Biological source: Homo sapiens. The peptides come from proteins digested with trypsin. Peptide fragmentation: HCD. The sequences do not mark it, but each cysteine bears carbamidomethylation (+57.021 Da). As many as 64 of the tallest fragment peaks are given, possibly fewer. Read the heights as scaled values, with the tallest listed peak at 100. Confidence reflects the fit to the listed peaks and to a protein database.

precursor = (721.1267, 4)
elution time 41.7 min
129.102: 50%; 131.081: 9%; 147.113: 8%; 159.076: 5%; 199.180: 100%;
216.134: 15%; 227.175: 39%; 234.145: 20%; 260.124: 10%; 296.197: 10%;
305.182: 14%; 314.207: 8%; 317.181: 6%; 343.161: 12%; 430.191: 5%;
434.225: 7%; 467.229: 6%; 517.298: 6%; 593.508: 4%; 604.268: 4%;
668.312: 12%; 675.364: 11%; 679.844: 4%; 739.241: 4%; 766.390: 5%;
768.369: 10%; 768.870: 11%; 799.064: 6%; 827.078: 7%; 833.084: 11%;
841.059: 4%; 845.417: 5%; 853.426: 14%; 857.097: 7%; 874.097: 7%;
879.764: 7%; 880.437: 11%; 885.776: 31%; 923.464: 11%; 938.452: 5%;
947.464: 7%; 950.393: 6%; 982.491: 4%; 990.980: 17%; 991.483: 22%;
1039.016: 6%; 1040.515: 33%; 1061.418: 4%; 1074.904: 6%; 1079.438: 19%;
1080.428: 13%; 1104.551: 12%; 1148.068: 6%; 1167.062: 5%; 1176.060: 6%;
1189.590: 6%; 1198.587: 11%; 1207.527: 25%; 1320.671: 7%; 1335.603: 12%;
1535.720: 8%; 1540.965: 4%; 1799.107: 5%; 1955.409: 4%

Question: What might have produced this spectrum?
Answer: ILSATTSKVSSTGLSLKKEEEEEEASK
Reliability: 99%
Also possible: none found

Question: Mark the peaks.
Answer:
- 147.113: y1+ +K
- 234.145: y2+ +S
- 305.182: y3+ +A
- 434.225: y4+ +E
- 950.393: y8+
- 1079.438: y9+ +E
- 1207.527: y10+ +K
- 604.268: y10++
- 1335.603: y11+ +K
- 668.312: y11++
- 1535.720: y13+ +SL
- 768.369: y13++
- 853.426: y15++ +GL
- 947.464: y17++ +ST
- 990.980: y18++ +S
- 1040.515: y19++ +V
- 1104.551: y20++ +K
- 1148.068: y21++ +S
- 1198.587: y22++ +T
- 833.084: y23+++ +T
- 885.776: y25+++ +SA
- 923.464: y26+++ +L
- 227.175: b2+ +IL
- 314.207: b3+ +S
- 129.102: y1-H2O+
- 216.134: y2-H2O+
- 1061.418: y9-H2O+
- 938.452: y17-H2O++
- 1189.590: y22-H2O++
- 296.197: b3-H2O+
- 199.180: a2+
- 131.081: int(SA-CO)
- 159.076: int(SA)
- 260.124: int(SAT)
- 317.181: int(TSK)
- 768.870: y13++ M+1
- 991.483: y18++ M+1

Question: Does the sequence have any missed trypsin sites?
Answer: 3: after K8, K17 and K18.